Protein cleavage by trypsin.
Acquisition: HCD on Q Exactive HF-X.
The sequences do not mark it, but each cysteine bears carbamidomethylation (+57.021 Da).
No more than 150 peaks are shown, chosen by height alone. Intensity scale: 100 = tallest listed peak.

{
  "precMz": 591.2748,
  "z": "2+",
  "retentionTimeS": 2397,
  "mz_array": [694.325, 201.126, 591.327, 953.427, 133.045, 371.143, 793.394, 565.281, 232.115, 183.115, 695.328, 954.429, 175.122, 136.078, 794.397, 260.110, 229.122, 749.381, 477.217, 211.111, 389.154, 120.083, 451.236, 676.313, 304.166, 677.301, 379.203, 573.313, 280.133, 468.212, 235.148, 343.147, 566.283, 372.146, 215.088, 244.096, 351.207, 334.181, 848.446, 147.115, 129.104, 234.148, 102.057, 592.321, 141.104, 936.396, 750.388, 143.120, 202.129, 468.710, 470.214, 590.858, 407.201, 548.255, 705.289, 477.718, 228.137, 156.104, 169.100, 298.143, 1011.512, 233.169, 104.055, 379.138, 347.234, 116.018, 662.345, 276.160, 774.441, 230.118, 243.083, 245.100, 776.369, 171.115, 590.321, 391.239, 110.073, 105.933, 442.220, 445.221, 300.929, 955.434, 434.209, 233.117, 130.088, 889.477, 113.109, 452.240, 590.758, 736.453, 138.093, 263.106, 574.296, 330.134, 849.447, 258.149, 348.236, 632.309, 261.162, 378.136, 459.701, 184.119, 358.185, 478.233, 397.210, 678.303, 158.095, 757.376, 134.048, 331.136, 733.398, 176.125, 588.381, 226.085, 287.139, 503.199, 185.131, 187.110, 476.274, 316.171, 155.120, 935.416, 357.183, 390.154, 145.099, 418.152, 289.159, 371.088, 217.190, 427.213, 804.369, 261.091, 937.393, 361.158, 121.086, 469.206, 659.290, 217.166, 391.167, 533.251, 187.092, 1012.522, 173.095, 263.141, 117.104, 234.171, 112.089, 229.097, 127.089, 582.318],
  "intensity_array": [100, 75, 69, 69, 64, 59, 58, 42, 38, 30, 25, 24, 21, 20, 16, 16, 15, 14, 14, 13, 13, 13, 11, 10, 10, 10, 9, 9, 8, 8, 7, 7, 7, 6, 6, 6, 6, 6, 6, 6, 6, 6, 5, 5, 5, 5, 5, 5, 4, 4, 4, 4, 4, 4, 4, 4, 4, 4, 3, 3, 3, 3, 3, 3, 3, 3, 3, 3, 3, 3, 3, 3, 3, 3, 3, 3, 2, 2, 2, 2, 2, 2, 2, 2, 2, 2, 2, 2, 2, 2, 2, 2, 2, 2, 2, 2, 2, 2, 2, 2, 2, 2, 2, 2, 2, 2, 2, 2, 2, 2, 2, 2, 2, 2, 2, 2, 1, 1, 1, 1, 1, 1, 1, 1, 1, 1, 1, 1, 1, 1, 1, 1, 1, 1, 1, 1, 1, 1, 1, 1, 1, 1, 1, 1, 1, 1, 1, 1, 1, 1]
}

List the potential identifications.
EVCVENFER
Estimated confidence: confident
Lower-ranked matches: nothing close

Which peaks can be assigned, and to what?
y5 694.325 | a2 201.126 | y7 953.427 | C(cam) immonium 133.045 | b3-H2O 371.143 | y6 793.394 | y4 565.281 | internal-VC-CO 232.115 | y5 iso1 695.328 | y7 iso1 954.429 | y1 175.122 | y6 iso1 794.397 | internal-VC 260.110 | b2 229.122 | y7^2+ 477.217 | b2-H2O 211.111 | b3 389.154 | F immonium 120.083 | y3 451.236 | y5-H2O 676.313 | y2 304.166 | y5-NH3 677.301 | y7-H2O^2+ 468.212 | y4 iso1 566.283 | b3-H2O iso1 372.146 | internal-EN 244.096 | a1 102.057 | y7-NH3 936.396 | a2 iso1 202.129 | y7-H2O^2+ iso1 468.710 | b4-H2O 470.214 | y4-NH3 548.255 | y7^2+ iso1 477.718 | y6-NH3 776.369 | y7 iso2 955.434 | y3-NH3 434.209 | internal-VC-CO iso1 233.117 | y3 iso1 452.240 | y5-NH3 iso1 678.303 | y1-NH3 158.095 | C(cam) immonium iso1 134.048 | y1 iso1 176.125 | internal-EN-H2O 226.085 | y2-NH3 287.139 | internal-CVEN 503.199 | y7-H2O 935.416 | b3 iso1 390.154 | y7-NH3 iso1 937.393 | a3 361.158 | F immonium iso1 121.086 | internal-ENF 391.167 | R-NH3 immonium 112.089
Probably co-isolated: GLYVSGEESIK, 2+, precursor 591.31. Ions: y1 147.115 | b2 171.115 | b3 334.181 | y3 347.234 | y4 476.274 | y6 662.345 | y7 749.381 | y8 848.446 | y9 1011.512